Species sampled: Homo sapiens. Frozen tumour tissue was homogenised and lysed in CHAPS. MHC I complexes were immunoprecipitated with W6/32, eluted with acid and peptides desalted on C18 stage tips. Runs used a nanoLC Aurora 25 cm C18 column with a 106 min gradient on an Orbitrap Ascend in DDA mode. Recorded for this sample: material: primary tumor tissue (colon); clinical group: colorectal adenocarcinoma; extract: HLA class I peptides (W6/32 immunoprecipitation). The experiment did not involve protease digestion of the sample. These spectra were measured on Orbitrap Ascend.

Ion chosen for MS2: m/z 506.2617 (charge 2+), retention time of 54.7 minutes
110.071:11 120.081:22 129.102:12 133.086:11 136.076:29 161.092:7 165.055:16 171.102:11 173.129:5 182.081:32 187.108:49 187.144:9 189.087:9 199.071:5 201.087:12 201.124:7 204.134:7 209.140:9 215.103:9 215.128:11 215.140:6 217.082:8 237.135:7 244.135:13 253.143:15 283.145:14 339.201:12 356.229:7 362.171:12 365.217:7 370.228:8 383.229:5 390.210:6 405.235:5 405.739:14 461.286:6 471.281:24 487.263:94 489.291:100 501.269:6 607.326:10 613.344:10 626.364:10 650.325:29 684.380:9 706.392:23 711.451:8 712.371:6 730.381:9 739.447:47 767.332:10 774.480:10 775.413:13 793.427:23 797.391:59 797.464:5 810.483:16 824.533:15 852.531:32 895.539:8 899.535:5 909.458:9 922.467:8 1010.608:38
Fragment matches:
m/z 607.326: b5
m/z 706.392: b6 +V
m/z 793.427: b7 +S
m/z 922.467: b8 +E
m/z 201.087: y2-H2O
m/z 775.413: b7-H2O
m/z 120.081: imm. F
m/z 136.076: imm. Y
Putative IDs:
1. KPFAYVSEA (confidence 0.90)
PTMs: none
Formula: C48H70N10O14
Precursor mass error: +1.5 ppm
Explained intensity: 13%
Cleavages seen: 4 of 8
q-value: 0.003
Organism: Homo sapiens